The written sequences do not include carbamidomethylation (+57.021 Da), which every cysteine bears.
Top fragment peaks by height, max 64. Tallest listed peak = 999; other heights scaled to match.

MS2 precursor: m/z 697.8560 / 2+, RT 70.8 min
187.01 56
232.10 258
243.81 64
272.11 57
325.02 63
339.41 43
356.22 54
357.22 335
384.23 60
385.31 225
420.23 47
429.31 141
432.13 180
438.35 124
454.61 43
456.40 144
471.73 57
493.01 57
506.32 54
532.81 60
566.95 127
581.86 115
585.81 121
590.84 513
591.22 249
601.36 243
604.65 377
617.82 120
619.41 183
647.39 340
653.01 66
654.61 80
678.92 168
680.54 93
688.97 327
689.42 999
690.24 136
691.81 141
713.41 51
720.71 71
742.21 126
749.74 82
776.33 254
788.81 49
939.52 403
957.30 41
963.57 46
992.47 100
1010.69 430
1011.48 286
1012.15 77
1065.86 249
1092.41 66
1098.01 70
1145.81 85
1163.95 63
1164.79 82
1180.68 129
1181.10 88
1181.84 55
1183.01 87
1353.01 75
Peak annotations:
a2: 187.01
y2: 232.10
b3: 272.11
a4: 357.22
b4: 385.31
y4: 432.13
b5-H2O: 438.35
b5: 456.40
y11-H2O++: 581.86
y11++: 590.84
b6-H2O: 601.36
b6: 619.41
y6: 647.39
parent-H2O++: 688.97
y7: 776.33
y8: 939.52
b9: 963.57
y9-H2O: 992.47
y9: 1010.69
b10: 1092.41
b11-H2O: 1145.81
y11: 1180.68
Proposed peptide: TLGIAYENTEAGR
Certainty: 99%
Chemical formula: C59H95N17O22
Precursor error: +9.8 ppm
Taxon: Desulfonema limicola

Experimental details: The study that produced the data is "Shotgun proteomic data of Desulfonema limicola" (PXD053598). The sample was sourced from Desulfonema limicola str. Jadebusen. Protease used: trypsin. The mass spectrometer was Bruker Daltonics amaZon series. Fragments were measured at unit resolution, so match them within 0.5 m/z.